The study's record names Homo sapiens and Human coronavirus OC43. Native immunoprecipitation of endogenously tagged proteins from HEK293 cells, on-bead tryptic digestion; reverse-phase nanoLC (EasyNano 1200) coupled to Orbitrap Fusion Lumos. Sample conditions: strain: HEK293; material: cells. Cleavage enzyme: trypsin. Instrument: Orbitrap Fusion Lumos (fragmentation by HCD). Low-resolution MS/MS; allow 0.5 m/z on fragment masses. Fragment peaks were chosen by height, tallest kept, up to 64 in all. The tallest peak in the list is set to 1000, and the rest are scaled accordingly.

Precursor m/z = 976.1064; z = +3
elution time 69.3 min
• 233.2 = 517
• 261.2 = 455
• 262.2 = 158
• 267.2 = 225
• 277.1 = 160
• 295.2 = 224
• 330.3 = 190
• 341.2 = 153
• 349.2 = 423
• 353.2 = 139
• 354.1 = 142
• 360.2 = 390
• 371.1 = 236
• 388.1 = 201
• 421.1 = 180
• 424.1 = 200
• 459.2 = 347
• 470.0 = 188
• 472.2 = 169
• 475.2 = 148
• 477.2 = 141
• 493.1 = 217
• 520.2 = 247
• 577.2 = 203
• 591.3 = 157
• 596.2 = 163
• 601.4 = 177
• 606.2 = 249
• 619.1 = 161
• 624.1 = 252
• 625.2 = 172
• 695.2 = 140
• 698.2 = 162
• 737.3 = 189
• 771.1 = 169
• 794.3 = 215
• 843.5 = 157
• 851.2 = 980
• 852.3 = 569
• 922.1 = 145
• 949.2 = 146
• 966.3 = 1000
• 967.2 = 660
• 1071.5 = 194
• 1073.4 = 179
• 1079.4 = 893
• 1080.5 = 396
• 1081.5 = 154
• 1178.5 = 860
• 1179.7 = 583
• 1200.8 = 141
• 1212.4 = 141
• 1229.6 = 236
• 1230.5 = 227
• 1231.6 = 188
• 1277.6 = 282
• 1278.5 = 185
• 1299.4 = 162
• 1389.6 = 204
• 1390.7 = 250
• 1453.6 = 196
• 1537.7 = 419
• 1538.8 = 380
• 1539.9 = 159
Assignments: y9 (966.3), y8 (851.2), y10 (1079.4), y11 (1178.5), y9 iso1 (967.2), y8 iso1 (852.3), y3 (349.2), y14 (1537.7), y10 iso1 (1080.5), y14 iso1 (1538.8), y12 (1277.6), b10 (1229.6), b10 iso1 (1230.5), a2 (267.2), b2 (295.2), b4-H2O (493.1), y7 (794.3), b11 (1389.6), y5 (577.2), b3 (424.1), y6 (737.3), y12 iso1 (1278.5), b2-H2O (277.1), b10-NH3 (1212.4)
Possible identities: {"FFESLFAC(+57.02)NIC(+57.02)PYVVLDGGC(+57.02)DISDK": 0.99}
Calculated mass: 2925.3023 Da
Intensity explained: 53%
Protein match: Single-strand DNA endonuclease ASTE1 (ASTE1, Q2TB18)
Measured neutral mass: 2925.297 Da
Residues the ladder does not order: S4-I10, P12-Y13, D21-I22, S23-K25